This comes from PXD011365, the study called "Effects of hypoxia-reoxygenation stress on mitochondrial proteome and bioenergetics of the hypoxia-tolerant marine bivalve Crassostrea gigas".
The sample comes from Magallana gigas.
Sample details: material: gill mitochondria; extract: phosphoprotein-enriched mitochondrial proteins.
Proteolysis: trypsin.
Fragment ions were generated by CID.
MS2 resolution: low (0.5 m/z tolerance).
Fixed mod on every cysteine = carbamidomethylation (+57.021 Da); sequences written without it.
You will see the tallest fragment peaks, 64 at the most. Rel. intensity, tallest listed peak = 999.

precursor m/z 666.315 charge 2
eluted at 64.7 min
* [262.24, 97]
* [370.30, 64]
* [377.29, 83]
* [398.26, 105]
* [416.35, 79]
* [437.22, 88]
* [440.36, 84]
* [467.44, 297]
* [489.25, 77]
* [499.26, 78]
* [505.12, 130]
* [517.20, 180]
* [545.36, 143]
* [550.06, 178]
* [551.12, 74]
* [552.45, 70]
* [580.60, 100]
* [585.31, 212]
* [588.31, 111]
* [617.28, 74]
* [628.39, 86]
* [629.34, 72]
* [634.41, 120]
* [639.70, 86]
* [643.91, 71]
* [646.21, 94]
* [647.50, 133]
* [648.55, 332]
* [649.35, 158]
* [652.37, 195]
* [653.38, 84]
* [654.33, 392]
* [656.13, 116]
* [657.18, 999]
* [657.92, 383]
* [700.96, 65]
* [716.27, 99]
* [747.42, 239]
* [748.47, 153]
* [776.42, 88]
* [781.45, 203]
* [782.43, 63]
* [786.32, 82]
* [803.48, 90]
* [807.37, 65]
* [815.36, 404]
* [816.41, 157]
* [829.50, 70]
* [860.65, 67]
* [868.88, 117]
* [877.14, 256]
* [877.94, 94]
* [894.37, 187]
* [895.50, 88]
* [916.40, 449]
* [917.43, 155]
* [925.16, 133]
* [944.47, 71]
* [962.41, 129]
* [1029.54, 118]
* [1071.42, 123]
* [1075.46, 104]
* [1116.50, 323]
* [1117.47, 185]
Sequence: SQSLTFYQDSR
Confidence: 0.99
Molecular formula: C57H86N16O21 | Share of listed intensity explained: 37% | Cleavages seen: 7 of 10 | Neutral mass: 1330.615 Da
Peak identities: 262.24: y2; 377.29: y3; 398.26: b4-H2O; 416.35: b4; 489.25: a5; 499.26: b5-H2O; 505.12: y4; 517.20: b5; 646.21: b6-H2O; 657.18: precursor-H2O 2+; 815.36: y6; 816.41: y6 isotope; 916.40: y7; 917.43: y7 isotope; 1029.54: y8; 1116.50: y9; 1117.47: y9 isotope